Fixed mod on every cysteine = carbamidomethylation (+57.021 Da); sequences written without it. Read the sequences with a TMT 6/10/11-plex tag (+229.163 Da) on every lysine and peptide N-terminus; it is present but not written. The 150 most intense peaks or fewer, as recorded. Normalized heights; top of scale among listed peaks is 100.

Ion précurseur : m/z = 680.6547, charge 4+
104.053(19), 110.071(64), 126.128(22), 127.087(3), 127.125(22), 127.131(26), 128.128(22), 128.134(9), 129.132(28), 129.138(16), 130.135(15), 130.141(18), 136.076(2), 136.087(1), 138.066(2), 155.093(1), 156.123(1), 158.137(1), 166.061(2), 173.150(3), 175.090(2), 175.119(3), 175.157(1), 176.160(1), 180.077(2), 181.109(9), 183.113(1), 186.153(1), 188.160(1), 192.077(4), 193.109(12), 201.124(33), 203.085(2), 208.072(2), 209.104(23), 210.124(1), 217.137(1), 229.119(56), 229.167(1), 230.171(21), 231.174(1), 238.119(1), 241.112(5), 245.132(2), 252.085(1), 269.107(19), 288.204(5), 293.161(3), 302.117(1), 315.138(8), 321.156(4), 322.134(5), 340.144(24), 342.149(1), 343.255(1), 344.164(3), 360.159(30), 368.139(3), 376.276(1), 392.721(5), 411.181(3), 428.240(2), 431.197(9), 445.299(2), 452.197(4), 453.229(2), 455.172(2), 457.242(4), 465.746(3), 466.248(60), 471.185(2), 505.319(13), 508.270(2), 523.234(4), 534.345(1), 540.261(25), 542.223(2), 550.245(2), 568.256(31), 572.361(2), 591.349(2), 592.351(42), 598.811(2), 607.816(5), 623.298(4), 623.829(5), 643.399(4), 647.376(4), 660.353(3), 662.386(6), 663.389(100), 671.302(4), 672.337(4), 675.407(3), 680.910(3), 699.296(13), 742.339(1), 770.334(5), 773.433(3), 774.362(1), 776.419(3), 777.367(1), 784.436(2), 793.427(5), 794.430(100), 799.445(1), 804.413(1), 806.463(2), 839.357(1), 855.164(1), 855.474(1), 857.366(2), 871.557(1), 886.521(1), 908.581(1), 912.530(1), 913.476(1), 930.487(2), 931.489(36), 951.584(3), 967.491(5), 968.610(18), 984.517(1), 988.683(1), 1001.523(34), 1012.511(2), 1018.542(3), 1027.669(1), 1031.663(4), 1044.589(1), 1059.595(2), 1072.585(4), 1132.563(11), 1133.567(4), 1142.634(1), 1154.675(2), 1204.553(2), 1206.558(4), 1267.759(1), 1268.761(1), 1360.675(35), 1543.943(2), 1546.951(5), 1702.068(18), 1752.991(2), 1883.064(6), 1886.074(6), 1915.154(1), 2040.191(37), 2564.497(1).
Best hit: LASAAYPDPSKQKPMAK
Confidence: high
Mods: only the fixed ones
Precursor error: -0.6 ppm
Bond coverage: 7 of 16
Protein: Tyrosine--tRNA ligase, cytoplasmic (YARS1, P54577)
Residues: 336-352
Measured neutral mass: 2718.590 Da
Peak identities: 129.132 = reporter ion, 127.131 = reporter ion, 128.128 = reporter ion, 127.125 = reporter ion, 126.128 = reporter ion, 230.171 = intact tag, 104.053 = imm. M, 1702.068 = y9, 130.141 = reporter ion, 129.138 = reporter ion, 130.135 = reporter ion, 128.134 = reporter ion, 643.399 = b5, 675.407 = y4, 1018.542 = b8, 136.076 = imm. Y, 572.361 = b4, 806.463 = b6, 376.276 = y1, 343.255 = b1, 231.174 = intact tag+i

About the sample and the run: The origin of the sample is Homo sapiens. Experimental condition: strain: iPSC line with NKX2-1 GFP and SFTPC tdTomato reporters; material: iPSC-derived alveolar epithelial type 2 cells; genotype: doxycycline-inducible KRAS G12D in AAVS1; extract: whole proteome; tmt mix: doxycycline vs vehicle. Cleavage enzyme: trypsin. MS instrument: Q Exactive HF-X. Fragment m/z values are singly charged equivalents where a charge could be assigned, and as recorded otherwise.